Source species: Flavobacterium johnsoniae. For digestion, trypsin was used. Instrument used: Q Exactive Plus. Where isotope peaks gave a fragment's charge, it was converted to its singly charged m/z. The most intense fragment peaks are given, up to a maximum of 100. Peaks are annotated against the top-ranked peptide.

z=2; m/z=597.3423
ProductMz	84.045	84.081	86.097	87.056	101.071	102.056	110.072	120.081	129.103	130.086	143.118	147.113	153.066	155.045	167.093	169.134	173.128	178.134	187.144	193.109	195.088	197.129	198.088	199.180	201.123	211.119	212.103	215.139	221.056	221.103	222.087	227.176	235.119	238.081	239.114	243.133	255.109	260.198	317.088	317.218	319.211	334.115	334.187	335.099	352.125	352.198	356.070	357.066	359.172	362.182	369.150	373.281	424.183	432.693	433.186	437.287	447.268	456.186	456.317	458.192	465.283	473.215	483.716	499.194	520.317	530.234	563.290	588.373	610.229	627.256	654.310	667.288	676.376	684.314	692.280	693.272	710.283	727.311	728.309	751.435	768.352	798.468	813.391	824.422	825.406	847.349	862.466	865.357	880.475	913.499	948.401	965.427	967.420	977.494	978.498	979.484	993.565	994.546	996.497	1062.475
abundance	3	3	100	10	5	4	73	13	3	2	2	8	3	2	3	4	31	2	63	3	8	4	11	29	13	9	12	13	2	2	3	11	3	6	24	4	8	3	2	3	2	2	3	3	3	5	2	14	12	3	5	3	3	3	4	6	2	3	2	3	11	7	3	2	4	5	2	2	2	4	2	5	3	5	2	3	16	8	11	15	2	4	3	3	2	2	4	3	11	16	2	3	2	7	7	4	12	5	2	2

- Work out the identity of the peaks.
  - y1 +K, 147.113
- y2 +I, 260.198
- y3 +G, 317.218
- y6 +SAL, 588.373
- y7 +Y, 751.435
- y8 +E, 880.475
- y9 +L, 993.565
- b2 +SI, 201.123
- y1-H2O, 129.103
- y1-NH3, 130.086
- y8-H2O, 862.466
- a2, 173.128
- immonium E-H2O, 84.045
- immonium K-NH3, 84.081
- immonium L/I, 86.097
- immonium E, 102.056

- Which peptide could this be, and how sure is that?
  * SILEYSALGIK [99%]

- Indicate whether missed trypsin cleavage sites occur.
  No site was missed.

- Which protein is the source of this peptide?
  Beta-xylanase (SAMN05444388_12214, A0A1M5W1K5), residues 243 to 253; number of other genes with the same peptide: 1.

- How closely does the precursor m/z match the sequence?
  By calculation the m/z is 597.3424, which means an error of -0.2 ppm.